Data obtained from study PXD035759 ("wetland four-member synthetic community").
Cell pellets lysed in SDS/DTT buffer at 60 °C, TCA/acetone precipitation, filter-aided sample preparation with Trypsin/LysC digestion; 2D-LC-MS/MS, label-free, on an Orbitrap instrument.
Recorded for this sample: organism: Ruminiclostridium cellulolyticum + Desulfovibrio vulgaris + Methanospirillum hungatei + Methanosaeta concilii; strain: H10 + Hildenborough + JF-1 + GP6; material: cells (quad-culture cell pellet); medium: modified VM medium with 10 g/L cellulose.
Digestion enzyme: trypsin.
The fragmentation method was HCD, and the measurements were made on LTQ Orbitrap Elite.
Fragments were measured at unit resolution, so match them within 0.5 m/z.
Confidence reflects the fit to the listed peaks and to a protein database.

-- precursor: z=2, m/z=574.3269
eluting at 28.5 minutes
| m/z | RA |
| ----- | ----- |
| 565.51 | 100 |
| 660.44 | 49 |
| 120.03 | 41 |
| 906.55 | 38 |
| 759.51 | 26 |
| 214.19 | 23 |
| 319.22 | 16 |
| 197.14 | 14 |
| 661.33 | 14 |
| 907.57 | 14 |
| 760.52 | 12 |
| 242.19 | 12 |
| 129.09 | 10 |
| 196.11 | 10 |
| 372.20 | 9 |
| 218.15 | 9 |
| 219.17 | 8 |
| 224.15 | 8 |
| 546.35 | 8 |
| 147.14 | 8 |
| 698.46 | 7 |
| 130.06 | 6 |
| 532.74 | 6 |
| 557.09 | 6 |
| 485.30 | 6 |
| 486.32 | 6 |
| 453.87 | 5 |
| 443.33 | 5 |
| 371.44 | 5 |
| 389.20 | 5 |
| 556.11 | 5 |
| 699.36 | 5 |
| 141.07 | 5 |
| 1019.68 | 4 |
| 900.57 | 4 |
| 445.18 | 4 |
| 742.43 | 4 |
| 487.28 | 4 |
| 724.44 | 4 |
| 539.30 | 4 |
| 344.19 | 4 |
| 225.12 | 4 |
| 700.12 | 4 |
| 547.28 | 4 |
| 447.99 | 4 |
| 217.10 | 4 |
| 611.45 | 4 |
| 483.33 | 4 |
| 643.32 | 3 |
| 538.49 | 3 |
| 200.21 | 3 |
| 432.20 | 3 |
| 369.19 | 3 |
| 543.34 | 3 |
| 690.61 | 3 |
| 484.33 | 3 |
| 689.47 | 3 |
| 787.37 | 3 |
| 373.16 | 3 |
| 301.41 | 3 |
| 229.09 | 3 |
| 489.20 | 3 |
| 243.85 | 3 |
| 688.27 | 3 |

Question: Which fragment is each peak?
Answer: 147.14 y1 | 218.15 y2 | 319.22 y3 | 432.20 y4 | 546.35 y5 | 660.44 y6 | 759.51 y7 | 906.55 y8 | 453.87 y8 2+ | 1019.68 y9 | 242.19 b2 | 389.20 b3 | 129.09 y1-H2O | 200.21 y2-H2O | 643.32 y6-NH3 | 742.43 y7-NH3 | 224.15 b2-H2O | 372.20 b3-NH3 | 698.46 b6-H2O | 214.19 a2 | 565.51 precursor-H2O 2+ | 120.03 Imm-F | 373.16 b3-NH3 isotope | 547.28 y5 isotope | 661.33 y6 isotope | 760.52 y7 isotope | 907.57 y8 isotope

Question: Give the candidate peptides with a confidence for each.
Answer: QLFVNNITAK
Posterior probability: 0.99

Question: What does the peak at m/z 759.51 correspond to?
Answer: You are looking at y7 at m/z 759.51, which corresponds to the last 7 residues (VNNITAK), charge 1+.